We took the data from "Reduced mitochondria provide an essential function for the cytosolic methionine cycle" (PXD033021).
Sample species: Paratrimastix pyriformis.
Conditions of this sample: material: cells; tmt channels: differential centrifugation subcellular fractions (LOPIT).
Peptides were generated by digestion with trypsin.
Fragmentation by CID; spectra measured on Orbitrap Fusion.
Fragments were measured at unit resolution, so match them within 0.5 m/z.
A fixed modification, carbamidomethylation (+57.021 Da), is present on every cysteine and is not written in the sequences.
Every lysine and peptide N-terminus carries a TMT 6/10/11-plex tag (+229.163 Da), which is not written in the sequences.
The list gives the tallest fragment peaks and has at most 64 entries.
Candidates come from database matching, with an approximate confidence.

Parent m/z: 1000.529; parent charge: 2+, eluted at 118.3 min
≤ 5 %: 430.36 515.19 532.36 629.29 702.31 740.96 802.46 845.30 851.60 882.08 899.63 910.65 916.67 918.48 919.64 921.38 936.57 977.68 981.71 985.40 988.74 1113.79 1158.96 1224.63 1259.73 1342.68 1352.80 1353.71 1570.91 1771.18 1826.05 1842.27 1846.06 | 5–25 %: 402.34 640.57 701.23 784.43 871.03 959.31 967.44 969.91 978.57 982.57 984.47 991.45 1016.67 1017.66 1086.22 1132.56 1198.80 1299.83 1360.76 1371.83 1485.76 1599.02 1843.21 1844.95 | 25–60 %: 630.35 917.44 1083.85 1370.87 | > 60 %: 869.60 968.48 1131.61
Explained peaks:
y4 430.36
y6 640.57
y9 869.60
y10 984.47
y11 1083.85
y12 1198.80
y13 1299.83
y14 1370.87
y15 1485.76
y16 1599.02
b2 402.34
b4 630.35
b6 802.46
b7 917.44
b8 1016.67
b9 1131.61
b11 1259.73
b12 1360.76
b14 1570.91
b17 1826.05
y9-H2O 851.60
y14-H2O 1352.80
b6-H2O 784.43
b7-H2O 899.63
b12-H2O 1342.68
a8 988.74
precursor-H2O^2 991.45
b7 M+1 918.48
y10 M+1 985.40
b9 M+1 1132.56
y14 M+1 1371.83
Match: GDLDATDVDGATPLALAR - 99%
Modifications: only the fixed ones; Molecular formula: C82[13C]4H143N22[15N]O31; Theoretical neutral mass: 1999.0425 Da; Explained intensity: 67%; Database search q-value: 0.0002; From protein: PH domain-containing protein (PAPYR_2006, A0ABQ8USC6); Protein positions: 435-452; Species: Paratrimastix pyriformis; Observed mass: 1999.043 Da; Residues the ladder does not order: G1-D2, G10-A11, P13-L14, A15-A17